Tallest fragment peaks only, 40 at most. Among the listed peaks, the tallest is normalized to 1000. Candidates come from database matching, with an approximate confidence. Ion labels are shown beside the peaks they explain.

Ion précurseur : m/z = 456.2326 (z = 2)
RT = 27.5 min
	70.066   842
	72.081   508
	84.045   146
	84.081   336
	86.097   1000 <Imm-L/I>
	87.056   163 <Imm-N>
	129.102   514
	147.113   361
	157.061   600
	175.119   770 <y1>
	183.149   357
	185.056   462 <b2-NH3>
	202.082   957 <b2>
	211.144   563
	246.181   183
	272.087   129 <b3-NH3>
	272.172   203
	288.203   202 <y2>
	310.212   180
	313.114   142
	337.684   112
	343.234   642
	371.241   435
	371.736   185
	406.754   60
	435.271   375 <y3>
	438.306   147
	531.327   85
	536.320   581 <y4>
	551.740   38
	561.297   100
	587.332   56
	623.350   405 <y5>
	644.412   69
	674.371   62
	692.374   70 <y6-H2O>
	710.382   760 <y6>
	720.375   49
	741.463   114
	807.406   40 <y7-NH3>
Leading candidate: SNSSTFIR
Est. probability: 99%
Modified residues: none
Formula: C38H62N12O14
Calculated monoisotopic mass: 910.4508 Da
Error: -0.2 ppm
Share of listed intensity explained: 45%
Backbone bonds with an ion: 6 of 7
From protein: A-kinase anchor protein 8 (Akap8, Q9DBR0)
Location: 199-206
Organism: Mus musculus
Measured neutral mass: 910.451 Da

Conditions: The origin of the sample is Mus musculus. Sample conditions: material: nuclear extract; extract: GFP-trap immunoprecipitate. Cleavage enzyme: trypsin. Spectra were acquired by HCD fragmentation; the instrument was Q Exactive HF-X.